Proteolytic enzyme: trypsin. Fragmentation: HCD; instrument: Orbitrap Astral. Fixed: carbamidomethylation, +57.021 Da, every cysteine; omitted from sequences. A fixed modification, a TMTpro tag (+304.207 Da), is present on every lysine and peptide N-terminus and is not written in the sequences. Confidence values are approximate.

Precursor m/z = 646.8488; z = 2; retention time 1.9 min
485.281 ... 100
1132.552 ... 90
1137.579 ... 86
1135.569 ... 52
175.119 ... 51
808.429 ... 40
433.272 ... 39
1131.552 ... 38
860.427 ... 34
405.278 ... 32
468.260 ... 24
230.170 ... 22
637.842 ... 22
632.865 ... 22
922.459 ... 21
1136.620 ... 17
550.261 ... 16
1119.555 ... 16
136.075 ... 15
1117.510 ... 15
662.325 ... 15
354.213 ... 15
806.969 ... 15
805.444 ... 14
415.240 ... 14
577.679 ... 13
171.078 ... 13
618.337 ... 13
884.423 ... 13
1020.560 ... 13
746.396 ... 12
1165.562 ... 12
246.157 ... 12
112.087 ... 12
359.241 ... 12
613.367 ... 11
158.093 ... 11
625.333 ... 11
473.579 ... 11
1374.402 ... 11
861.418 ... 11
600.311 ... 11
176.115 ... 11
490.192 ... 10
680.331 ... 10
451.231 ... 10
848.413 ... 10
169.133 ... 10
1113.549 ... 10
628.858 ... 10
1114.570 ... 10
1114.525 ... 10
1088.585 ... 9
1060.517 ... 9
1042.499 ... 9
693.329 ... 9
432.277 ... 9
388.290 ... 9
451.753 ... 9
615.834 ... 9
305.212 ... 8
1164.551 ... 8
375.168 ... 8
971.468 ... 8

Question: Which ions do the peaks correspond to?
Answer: [(112.087, "Imm-R-NH3"), (136.075, "Imm-Y"), (158.093, "y1-NH3"), (175.119, "y1"), (305.212, "cleaved tag"), (354.213, "y3-NH3"), (405.278, "a1"), (433.272, "b1"), (468.260, "y4-NH3"), (485.281, "y4"), (490.192, "int PYDN"), (600.311, "y5"), (637.842, "precursor-H2O++"), (860.427, "y7"), (922.459, "b5")]

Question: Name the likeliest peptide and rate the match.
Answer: QPYDNPVR (0.99)